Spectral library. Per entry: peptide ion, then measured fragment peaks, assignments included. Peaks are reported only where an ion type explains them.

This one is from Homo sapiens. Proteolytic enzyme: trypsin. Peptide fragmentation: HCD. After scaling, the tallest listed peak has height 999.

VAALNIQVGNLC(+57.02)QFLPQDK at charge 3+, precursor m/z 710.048
<147.113, 127> "y1"
<157.134, 43> "internal AL-CO"
<171.113, 224> "b2"
<172.071, 47> "internal GN"
<185.128, 51> "internal AL"
<200.139, 80> "internal LN-CO"
<226.119, 191> "internal PQ"
<228.134, 143> "internal LN"
<242.150, 230> "b3"
<262.140, 132> "y2"
<285.156, 67> "internal QVG"
<289.096, 83> "internal C(+57.02)Q"
<299.172, 71> "internal ALN"
<341.146, 114> "internal PQD"
<341.219, 170> "internal LNI"
<356.191, 68> "internal NIQ"
<372.188, 48> "y3-H2O"
<390.197, 47> "y3"
<436.164, 55> "internal C(+57.02)QF"
<452.249, 55> "b5-NH3"
<454.229, 79> "internal LPQD"
<469.275, 83> "b5"
<487.252, 999> "y4"
<582.366, 72> "b6"
<600.339, 127> "y5"
<747.410, 134> "y6"
<765.364, 177> "y13-NH3^2"
<809.489, 52> "b8"
<858.436, 86> "y7-NH3"
<875.470, 87> "y7"
<878.439, 64> "y15-H2O^2"
<980.546, 54> "b10"
<1035.492, 111> "y8"
<1093.629, 48> "b11"
<1319.635, 50> "y11"
Assignment confidence: very high, 99%